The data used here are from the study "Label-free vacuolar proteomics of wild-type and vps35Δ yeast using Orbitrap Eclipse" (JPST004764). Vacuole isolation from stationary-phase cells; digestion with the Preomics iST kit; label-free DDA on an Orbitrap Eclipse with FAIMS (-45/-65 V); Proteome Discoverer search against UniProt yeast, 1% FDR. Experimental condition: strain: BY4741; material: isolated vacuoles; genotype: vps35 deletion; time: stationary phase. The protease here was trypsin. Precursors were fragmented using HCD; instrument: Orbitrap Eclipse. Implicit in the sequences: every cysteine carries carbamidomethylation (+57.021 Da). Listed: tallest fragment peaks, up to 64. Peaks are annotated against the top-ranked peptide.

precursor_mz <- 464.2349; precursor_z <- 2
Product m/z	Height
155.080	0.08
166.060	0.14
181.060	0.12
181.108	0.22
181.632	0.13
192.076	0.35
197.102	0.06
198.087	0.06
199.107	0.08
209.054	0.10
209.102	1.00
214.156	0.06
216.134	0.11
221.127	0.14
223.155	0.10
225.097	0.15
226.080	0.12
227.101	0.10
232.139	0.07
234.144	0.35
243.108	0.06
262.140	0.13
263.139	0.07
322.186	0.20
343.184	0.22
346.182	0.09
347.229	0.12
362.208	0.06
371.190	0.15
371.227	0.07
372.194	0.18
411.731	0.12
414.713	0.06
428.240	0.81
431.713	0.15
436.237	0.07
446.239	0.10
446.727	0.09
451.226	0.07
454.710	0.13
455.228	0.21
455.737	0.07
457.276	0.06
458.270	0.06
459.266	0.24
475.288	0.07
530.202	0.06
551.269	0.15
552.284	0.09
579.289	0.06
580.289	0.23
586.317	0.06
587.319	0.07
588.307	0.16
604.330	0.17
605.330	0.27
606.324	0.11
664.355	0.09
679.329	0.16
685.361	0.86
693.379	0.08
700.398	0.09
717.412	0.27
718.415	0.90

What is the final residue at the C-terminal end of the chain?
R, arginine.

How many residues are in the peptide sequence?
Length: 8 residues.

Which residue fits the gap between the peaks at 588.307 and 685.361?
Here the gap is 97.054, a match for proline (P) with its residue mass of 97.053.

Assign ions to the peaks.
y6 at 685.36; y4 at 459.27; y6^2 at 343.18; prec-18^2 at 455.23; y5 at 588.31; b2-18 at 225.10; b2-17 at 226.08; y3 at 346.18; y2 at 232.14; b2 at 243.11

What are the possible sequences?
QNPELNGR [99%]
Probably co-isolated: AHIEQLSK/2 at m/z 463.26, with b2 at 209.10; y2 at 234.14; b3 at 322.19; y3 at 347.23; b4 at 451.23; y4 at 475.29; b5 at 579.29; y5 at 604.33; y6 at 717.41